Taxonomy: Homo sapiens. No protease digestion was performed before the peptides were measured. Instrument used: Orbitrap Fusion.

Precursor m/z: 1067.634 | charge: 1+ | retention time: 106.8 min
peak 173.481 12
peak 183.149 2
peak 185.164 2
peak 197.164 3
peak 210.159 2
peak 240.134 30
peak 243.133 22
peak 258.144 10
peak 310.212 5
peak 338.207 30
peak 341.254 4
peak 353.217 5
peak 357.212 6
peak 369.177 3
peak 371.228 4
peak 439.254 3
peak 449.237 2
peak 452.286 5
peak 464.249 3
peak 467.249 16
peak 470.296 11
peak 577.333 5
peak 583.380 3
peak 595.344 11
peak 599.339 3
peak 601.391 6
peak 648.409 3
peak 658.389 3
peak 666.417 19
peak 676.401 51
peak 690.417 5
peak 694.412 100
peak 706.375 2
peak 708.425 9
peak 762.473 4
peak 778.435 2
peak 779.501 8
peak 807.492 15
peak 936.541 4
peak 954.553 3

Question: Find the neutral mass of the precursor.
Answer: In daltons, 1066.627, from (m/z − 1.00728) × 1.

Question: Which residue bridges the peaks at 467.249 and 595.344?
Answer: The gap equals 128.095 and corresponds to lysine (K), which has a residue mass of 128.095.

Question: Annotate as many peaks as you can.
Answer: y(5) at 601.391 | b(3) at 338.207 | b(4) at 467.249 | b(5) at 595.344 | b(6) at 694.412 | b(7) at 807.492 | b(8) at 936.541 | y(2)-H2O at 243.133 | y(5)-H2O at 583.380 | b(4)-H2O at 449.237 | b(5)-H2O at 577.333 | b(6)-H2O at 676.401 | a(3) at 310.212 | a(4) at 439.254 | a(6) at 666.417 | a(7) at 779.501 | internal EK-H2O at 240.134 | internal EK at 258.144 | internal KVI at 341.254 | internal LEK-H2O at 353.217 | internal EKV at 357.212 | internal LEK at 371.228 | internal LEKV at 470.296

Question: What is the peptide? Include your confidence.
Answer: [Gln->pyro-Glu]-QLLEKVIEL
Confidence: 0.99

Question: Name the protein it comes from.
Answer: Ethylmalonyl-CoA decarboxylase (ECHDC1, Q9NTX5), residues 85 to 93.

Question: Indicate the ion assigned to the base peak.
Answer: m/z 694.412 is labelled b(6), which refers to the first 6 residues (QLLEKV), charge 1+.

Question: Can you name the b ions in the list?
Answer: b3, b4, b5, b6, b7 and b8.